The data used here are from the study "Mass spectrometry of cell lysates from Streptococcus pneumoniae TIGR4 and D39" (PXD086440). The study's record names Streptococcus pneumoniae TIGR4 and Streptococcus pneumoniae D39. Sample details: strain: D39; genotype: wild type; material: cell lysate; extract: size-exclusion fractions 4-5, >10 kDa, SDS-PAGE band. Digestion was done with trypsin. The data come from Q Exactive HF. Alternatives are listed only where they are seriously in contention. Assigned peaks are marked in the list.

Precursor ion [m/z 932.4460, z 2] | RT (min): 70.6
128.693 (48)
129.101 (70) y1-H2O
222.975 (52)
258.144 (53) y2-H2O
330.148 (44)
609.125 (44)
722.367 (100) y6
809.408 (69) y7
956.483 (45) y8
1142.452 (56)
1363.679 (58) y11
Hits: {"KNEEMYLFSPYSVEK": "90%"}
Modifications: none; Theoretical neutral mass: 1862.8761 Da; Precursor mass error: +0.7 ppm; Bonds covered: 4 of 14; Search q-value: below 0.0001; From protein: Ribonucleoside-diphosphate reductase (nrdE, A0A0H2ZNG8); Organism: Streptococcus pneumoniae; Measured neutral mass: 1862.877 Da